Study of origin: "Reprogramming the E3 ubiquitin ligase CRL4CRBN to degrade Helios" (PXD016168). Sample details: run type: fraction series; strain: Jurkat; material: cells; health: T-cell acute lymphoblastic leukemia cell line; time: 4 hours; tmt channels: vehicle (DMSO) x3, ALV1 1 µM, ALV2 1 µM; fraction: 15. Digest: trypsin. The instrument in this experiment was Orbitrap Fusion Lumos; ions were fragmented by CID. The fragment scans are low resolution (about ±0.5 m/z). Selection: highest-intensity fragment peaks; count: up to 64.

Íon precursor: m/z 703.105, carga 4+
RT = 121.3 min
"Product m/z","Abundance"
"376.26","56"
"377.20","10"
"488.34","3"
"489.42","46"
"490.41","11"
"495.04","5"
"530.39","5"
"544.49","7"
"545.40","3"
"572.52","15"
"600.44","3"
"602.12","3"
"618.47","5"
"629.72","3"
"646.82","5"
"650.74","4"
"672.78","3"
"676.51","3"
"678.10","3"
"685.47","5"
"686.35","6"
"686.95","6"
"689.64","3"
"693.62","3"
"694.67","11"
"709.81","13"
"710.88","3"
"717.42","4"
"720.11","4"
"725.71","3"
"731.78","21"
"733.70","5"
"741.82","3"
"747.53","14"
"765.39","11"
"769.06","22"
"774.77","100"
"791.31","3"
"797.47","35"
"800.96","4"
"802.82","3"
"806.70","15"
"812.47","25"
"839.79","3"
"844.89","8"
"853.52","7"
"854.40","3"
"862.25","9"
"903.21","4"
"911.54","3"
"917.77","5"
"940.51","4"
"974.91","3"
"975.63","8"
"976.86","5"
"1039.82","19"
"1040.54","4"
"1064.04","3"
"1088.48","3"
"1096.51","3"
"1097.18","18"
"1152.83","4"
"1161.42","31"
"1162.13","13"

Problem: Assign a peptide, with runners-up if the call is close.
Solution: YPDSHQLFVGNLPHDIDENELK(+229.16)
Match confidence: 99%

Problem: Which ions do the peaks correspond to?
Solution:
| m/z | ion |
|---|---|
| 774.77 | b20+++ |
| 376.26 | y1 or b3 |
| 489.42 | y2 |
| 1161.42 | b20++ |
| 812.47 | y19+++ or b21+++ |
| 1039.82 | b18++ |
| 490.41 | y2 isotope |
| 862.25 | y13++ |
| 686.35 | b12++ |
| 618.47 | y3 |
| 911.54 | y14++ |

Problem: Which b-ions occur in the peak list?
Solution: b12, b18 and b20.

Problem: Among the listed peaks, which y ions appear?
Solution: y2, y3, y13 and y14.

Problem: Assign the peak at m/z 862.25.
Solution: m/z 862.25 is y13++: the last 13 residues (GNLPHDIDENELK), charge 2+.

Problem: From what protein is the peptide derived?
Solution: Ras GTPase-activating protein-binding protein 2 (G3BP2, Q9UN86), residues 327 to 348.